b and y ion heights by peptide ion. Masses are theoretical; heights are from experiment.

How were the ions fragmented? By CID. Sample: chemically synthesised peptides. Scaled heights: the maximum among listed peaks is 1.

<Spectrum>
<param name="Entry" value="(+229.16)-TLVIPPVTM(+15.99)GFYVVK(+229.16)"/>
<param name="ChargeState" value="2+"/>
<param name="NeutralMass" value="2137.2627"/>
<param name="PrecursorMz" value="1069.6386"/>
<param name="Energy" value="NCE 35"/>
<mz>331.218 376.276 444.302 475.344 543.370 544.804 574.413 656.454 737.476 741.915 753.507 884.544 941.566 949.628 1088.601 1189.649 1385.770 1401.801 1482.823 1595.907 1663.933 1694.975 1763.001 1808.059</mz>
<intensity>0.07 0.03 0.29 0.05 0.74 0.13 0.03 1.00 0.04 0.13 0.02 0.01 0.05 0.03 0.02 0.05 0.06 0.02 0.97 0.11 0.01 0.03 0.02 0.01</intensity>
<ann>"b1" "y1" "b2" "y2" "b3" "y7 2+" "y3" "b4" "y4" "y11 2+" "b5" "y5" "y6" "b7" "y7" "y8" "y10" "b11" "y11" "y12" "b13" "y13" "b14" "y14"</ann>
</Spectrum>

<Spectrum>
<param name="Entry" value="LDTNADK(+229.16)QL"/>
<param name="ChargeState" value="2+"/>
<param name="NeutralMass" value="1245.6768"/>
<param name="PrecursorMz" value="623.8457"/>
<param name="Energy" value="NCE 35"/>
<mz>229.118 260.160 330.166 366.726 402.245 444.209 459.266 494.269 509.790 515.246 558.298 567.304 617.418 630.273 732.445 803.482 917.525 987.531 1018.573</mz>
<intensity>0.02 0.06 0.02 0.01 0.05 0.08 0.04 0.12 0.20 0.14 1.00 0.33 0.14 0.01 0.28 0.12 0.04 0.23 0.03</intensity>
<ann>"b2" "y2" "b3" "y4 2+" "y5 2+" "b4" "y6 2+" "b7 2+" "y7 2+" "b5" "b8 2+" "y8 2+" "y3" "b6" "y4" "y5" "y6" "b7" "y7"</ann>
</Spectrum>

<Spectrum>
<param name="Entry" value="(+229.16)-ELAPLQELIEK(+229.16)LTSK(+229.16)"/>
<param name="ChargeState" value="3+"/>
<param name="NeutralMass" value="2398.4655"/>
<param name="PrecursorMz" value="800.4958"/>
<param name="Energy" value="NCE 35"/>
<mz>339.223 359.213 376.276 463.308 472.297 517.852 543.334 564.355 582.374 638.916 640.387 677.440 695.458 753.471 759.979 824.008 862.024 881.529 918.566 929.077 964.595 969.090 1010.572 1012.606 1021.137 1034.697 1123.656 1163.740 1236.740 1276.824 1365.783</mz>
<intensity>0.01 0.18 0.70 0.11 0.23 0.10 0.39 0.18 0.12 0.12 0.05 0.19 0.17 0.11 0.28 0.07 0.07 0.11 0.24 1.00 0.31 0.05 0.06 0.12 0.18 0.06 0.43 0.06 0.02 0.04 0.08</intensity>
<ann>"y4 2+" "b1" "y1" "y2" "b2" "y5 2+" "b3" "y3" "y6 2+" "y7 2+" "b4" "y4" "y8 2+" "b5" "y9 2+" "y10 2+" "b11 2+" "b6" "b12 2+" "y12 2+" "y13 2+" "b13 2+" "b7" "b14 2+" "y14 2+" "y5" "b8" "y6" "b9" "y7" "b10"</ann>
</Spectrum>

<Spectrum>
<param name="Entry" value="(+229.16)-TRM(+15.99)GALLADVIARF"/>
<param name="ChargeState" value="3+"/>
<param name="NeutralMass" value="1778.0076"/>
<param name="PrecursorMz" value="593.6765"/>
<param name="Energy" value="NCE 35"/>
<mz>544.827 605.377 637.360 791.441</mz>
<intensity>1.00 0.80 0.20 0.20</intensity>
<ann>"y10 2+" "y5" "b10 2+" "y7"</ann>
</Spectrum>

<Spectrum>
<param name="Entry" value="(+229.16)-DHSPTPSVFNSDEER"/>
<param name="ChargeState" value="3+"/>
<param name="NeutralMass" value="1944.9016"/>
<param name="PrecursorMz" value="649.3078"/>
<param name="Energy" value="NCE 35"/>
<mz>285.148 304.162 333.674 345.197 375.157 384.198 433.204 448.691 476.240 482.256 525.775 541.741 548.231 569.288 590.267 599.309 635.263 656.330 666.341 689.318 699.846 732.834 749.306 757.360 767.389 821.881 886.402 896.374 995.443 1050.542 1082.475 1179.528</mz>
<intensity>0.02 0.08 0.02 0.04 0.17 0.23 0.07 0.03 0.07 0.12 0.14 0.02 0.05 0.27 1.00 0.10 0.15 0.04 0.01 0.12 0.03 0.07 0.44 0.08 0.46 0.09 0.04 0.47 0.10 0.02 0.07 0.19</intensity>
<ann>"b3 2+" "y2" "b4 2+" "b1" "y6 2+" "b5 2+" "y3" "y7 2+" "b7 2+" "b2" "b8 2+" "y9 2+" "y4" "b3" "y10 2+" "b9 2+" "y5" "b10 2+" "b4" "y12 2+" "b11 2+" "y13 2+" "y6" "b12 2+" "b5" "b13 2+" "b14 2+" "y7" "y8" "b8" "y9" "y10"</ann>
</Spectrum>

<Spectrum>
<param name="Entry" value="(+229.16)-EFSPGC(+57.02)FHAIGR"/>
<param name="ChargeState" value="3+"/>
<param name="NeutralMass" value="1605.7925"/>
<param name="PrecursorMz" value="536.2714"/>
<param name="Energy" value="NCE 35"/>
<mz>173.116 175.119 208.634 232.140 277.164 345.224 350.698 359.213 416.262 430.713 459.224 506.281 507.751 551.267 553.320 593.313 596.276 624.801 631.795 688.337 690.366 700.389 716.848 747.387 860.420 907.418 917.441 1014.494 1054.487</mz>
<intensity>0.01 0.06 0.04 0.09 0.28 0.32 0.15 0.07 1.00 0.14 0.05 0.23 0.30 0.07 0.75 0.72 0.55 0.07 0.45 0.15 0.03 0.37 0.06 0.25 0.08 0.29 0.10 0.05 0.30</intensity>
<ann>"y3 2+" "y1" "y4 2+" "y2" "y5 2+" "y3" "y6 2+" "b1" "y4" "y7 2+" "y8 2+" "b2" "y9 2+" "y10 2+" "y5" "b3" "b8 2+" "y11 2+" "b9 2+" "b10 2+" "b4" "y6" "b11 2+" "b5" "y7" "b6" "y8" "y9" "b7"</ann>
</Spectrum>

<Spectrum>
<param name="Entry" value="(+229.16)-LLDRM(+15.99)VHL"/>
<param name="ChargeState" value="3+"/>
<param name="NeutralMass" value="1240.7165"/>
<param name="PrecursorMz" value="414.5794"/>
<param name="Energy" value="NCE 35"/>
<mz>132.102 269.161 336.187 364.237 393.700 437.755 487.289 555.818 571.365</mz>
<intensity>0.03 0.01 0.04 0.02 1.00 0.02 0.10 0.36 0.05</intensity>
<ann>"y1" "y2" "y5 2+" "b4 2+" "y6 2+" "b5 2+" "b6 2+" "b7 2+" "b3"</ann>
</Spectrum>

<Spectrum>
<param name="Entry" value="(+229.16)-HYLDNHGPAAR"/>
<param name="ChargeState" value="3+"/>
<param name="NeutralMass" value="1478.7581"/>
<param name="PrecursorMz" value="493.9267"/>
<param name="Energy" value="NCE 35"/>
<mz>159.100 175.119 246.156 265.650 304.667 317.193 322.192 361.688 367.229 379.705 414.246 419.202 436.727 471.267 475.744 505.256 530.292 533.767 557.275 608.326 617.812 643.377 653.331 722.369 758.403 837.396 872.446</mz>
<intensity>0.01 0.04 0.02 0.02 0.17 0.03 0.04 0.47 0.06 0.07 0.42 0.09 0.08 1.00 0.49 0.21 0.07 0.21 0.03 0.09 0.08 0.10 0.15 0.02 0.51 0.03 0.20</intensity>
<ann>"y3 2+" "y1" "y2" "b2 2+" "y6 2+" "y3" "b3 2+" "y7 2+" "b1" "b4 2+" "y4" "y8 2+" "b5 2+" "y5" "y9 2+" "b6 2+" "b2" "b7 2+" "y10 2+" "y6" "b9 2+" "b3" "b10 2+" "y7" "b4" "y8" "b5"</ann>
</Spectrum>

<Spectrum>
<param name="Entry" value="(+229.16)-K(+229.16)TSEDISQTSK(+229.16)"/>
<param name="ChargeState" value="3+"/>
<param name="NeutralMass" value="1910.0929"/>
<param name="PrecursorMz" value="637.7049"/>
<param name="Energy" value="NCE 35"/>
<mz>294.218 344.742 376.276 388.258 446.769 452.779 463.308 504.282 510.292 564.355 566.834 568.803 587.428 610.350 612.319 674.380 692.414 724.904 768.419 775.508 779.446 892.530 904.550 1007.557 1019.577 1132.661 1219.693</mz>
<intensity>0.01 0.01 0.15 0.02 0.01 0.08 0.16 0.02 1.00 0.23 0.28 0.02 0.07 0.33 0.04 0.26 0.09 0.14 0.06 0.01 0.19 0.20 0.01 0.03 0.03 0.02 0.02</intensity>
<ann>"b1 2+" "b2 2+" "y1" "b3 2+" "y6 2+" "b4 2+" "y2" "y7 2+" "b5 2+" "y3" "b6 2+" "y8 2+" "b1" "b7 2+" "y9 2+" "b8 2+" "y4" "b9 2+" "b10 2+" "b3" "y5" "y6" "b4" "y7" "b5" "b6" "b7"</ann>
</Spectrum>

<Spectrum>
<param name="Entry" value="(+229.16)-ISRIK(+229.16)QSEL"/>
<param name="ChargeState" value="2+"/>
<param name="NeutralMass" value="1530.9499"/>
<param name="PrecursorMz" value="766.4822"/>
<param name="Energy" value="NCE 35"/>
<mz>343.254 430.286 528.868 551.843 586.387 592.898 595.359 636.414 699.471 700.935 833.493 946.577 1056.729 1102.678 1189.710</mz>
<intensity>0.04 0.01 0.10 0.02 0.07 0.16 0.03 0.17 0.04 1.00 0.06 0.07 0.02 0.01 0.06</intensity>
<ann>"b1" "b2" "b5 2+" "y7 2+" "b3" "b6 2+" "y8 2+" "b7 2+" "b4" "b8 2+" "y5" "y6" "b5" "y7" "y8"</ann>
</Spectrum>

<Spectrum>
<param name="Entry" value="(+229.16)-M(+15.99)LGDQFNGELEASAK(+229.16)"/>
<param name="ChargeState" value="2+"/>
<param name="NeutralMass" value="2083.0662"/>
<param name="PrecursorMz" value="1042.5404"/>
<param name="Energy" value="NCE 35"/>
<mz>376.276 377.206 447.313 488.779 490.290 534.345 547.311 574.311 605.382 647.846 662.338 711.875 734.425 769.388 790.397 797.899 847.509 937.465 976.551 1051.508 1108.529 1147.616 1237.572 1294.684 1350.656 1422.743 1479.699 1537.770 1550.736 1594.791 1637.768 1707.875 1708.805</mz>
<intensity>1.00 0.27 0.12 0.02 0.24 0.19 0.02 0.05 0.32 0.02 0.51 0.04 0.20 0.02 0.50 0.06 0.35 0.15 0.18 0.05 0.04 0.21 0.43 0.15 0.08 0.88 0.20 0.06 0.12 0.19 0.07 0.31 0.35</intensity>
<ann>"y1" "b1" "y2" "y7 2+" "b2" "y3" "b3" "y9 2+" "y4" "y10 2+" "b4" "y11 2+" "y5" "y12 2+" "b5" "y13 2+" "y6" "b6" "y7" "b7" "b8" "y9" "b9" "y10" "b10" "y11" "b11" "y12" "b12" "y13" "b13" "y14" "b14"</ann>
</Spectrum>

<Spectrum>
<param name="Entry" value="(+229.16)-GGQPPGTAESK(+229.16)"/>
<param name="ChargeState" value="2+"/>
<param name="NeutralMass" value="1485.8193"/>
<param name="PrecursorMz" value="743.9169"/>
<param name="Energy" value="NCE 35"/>
<mz>287.192 344.213 376.276 382.721 411.232 459.758 463.308 472.272 508.285 569.324 592.350 663.387 666.377 723.399 764.435 821.457 824.446 895.484 918.509 1015.562 1024.526 1111.558 1143.621 1200.642</mz>
<intensity>0.04 0.12 0.08 0.01 0.02 0.04 0.25 0.78 0.34 0.13 0.08 0.12 0.04 0.05 0.05 0.13 0.05 0.04 0.25 1.00 0.15 0.04 0.02 0.02</intensity>
<ann>"b1" "b2" "y1" "y5 2+" "y6 2+" "y7 2+" "y2" "b3" "y8 2+" "b4" "y3" "y4" "b5" "b6" "y5" "y6" "b7" "b8" "y7" "y8" "b9" "b10" "y9" "y10"</ann>
</Spectrum>